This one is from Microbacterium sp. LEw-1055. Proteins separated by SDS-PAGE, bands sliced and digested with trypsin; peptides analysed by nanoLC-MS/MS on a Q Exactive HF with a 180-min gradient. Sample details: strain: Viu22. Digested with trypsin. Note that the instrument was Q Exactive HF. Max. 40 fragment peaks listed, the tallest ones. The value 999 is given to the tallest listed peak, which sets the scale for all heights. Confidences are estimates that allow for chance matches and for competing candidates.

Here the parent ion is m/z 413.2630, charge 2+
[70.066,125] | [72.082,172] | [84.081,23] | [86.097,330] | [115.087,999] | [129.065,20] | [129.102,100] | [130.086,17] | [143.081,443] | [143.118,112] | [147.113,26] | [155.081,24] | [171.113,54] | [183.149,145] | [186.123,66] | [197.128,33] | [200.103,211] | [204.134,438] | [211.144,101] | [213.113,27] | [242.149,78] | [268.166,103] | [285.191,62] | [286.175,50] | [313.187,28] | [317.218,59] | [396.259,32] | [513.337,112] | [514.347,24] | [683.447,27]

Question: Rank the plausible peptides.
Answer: AAGLVPLGK
Estimated confidence: secure

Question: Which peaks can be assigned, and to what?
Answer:
| m/z | ion |
|---|---|
| 115.087 | a2 |
| 143.081 | b2 |
| 204.134 | y2 |
| 86.097 | imm. L/I |
| 200.103 | b3 |
| 72.082 | imm. V |
| 183.149 | int PL-28 |
| 70.066 | imm. P |
| 143.118 | int GL-28 |
| 513.337 | y5 |
| 268.166 | int PLG |
| 211.144 | int PL |
| 129.102 | y1-18 |
| 242.149 | int AGL |
| 186.123 | y2-18 |
| 285.191 | a4 |
| 317.218 | y3 |
| 171.113 | int GL |
| 197.128 | int VP |
| 396.259 | y4-18 |
| 313.187 | b4 |
| 683.447 | y7 |
| 147.113 | y1 |
| 84.081 | imm. K-17 |
| 129.065 | int AG |
| 130.086 | y1-17 |

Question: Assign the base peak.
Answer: Peak m/z 115.087 -> a2: the first 2 residues (AA), charge 1+, minus CO.

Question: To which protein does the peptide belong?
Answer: Glutamyl-tRNA(Gln) amidotransferase subunit A (gatA, A0A4Y3QPV1, Microbacterium testaceum), residues 113 to 121.

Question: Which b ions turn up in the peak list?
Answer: b2, b3 and b4.